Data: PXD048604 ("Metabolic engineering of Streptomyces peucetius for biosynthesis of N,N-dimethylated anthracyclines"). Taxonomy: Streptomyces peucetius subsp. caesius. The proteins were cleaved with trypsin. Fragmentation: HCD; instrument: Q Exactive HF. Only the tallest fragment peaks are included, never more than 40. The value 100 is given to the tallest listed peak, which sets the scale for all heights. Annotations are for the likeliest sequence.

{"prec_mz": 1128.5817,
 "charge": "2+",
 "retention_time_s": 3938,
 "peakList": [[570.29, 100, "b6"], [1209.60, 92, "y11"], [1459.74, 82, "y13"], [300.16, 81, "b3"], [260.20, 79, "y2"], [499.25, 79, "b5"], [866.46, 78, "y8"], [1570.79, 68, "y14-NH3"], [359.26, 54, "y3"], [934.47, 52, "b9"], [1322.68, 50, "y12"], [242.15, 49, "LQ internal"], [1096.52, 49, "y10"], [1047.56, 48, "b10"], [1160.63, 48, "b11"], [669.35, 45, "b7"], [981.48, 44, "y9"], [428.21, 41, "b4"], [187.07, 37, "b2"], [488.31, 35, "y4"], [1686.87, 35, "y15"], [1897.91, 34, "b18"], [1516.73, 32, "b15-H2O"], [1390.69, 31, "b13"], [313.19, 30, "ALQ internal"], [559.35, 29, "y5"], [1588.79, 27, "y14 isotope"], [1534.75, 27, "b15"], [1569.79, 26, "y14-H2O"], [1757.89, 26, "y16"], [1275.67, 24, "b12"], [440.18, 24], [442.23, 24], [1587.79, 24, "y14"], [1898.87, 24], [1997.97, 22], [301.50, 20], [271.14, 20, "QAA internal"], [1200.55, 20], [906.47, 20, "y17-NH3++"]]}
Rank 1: DALQAAVQHIIDDGSYAEVLK
Confidence in the match: high, 99%
Modified residues: none
Chemical formula: C99H158N26O34
Calculated monoisotopic mass: 2255.1434 Da
Precursor error: +2.4 ppm
Explained intensity: 92%
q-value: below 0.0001
Measured neutral mass: 2255.149 Da